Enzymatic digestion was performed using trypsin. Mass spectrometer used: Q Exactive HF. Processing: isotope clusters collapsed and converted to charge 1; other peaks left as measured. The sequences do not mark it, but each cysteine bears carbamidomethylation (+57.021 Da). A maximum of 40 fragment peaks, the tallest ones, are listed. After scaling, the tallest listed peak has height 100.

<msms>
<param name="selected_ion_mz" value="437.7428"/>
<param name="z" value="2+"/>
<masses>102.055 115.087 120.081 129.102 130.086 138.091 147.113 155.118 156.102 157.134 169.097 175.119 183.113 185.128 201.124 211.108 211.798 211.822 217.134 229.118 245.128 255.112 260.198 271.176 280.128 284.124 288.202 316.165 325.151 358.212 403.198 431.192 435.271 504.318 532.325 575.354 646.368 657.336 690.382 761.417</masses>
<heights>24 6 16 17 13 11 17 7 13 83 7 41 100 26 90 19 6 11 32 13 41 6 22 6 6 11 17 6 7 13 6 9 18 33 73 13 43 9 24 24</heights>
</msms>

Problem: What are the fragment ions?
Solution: 175.119 = y1 +R, 288.202 = y2 +L, 435.271 = y3 +F, 532.325 = y4 +P, 646.368 = y5 +N, 229.118 = b2 +EV, 271.176 = y2-NH3, 211.108 = b2-H2O, 325.151 = b3-H2O, 102.055 = a1, 201.124 = a2, 358.212 = int(PFL), 120.081 = imm F

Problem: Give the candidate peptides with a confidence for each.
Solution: EVNPFLR - 0.98

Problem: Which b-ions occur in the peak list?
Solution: b2.

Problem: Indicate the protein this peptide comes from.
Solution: Hydroxyacylglutathione hydrolase (gloB2, Q0K8W8), residues 227 to 233; it is shared, with other genes numbering 1.

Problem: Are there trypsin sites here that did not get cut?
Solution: Zero missed sites.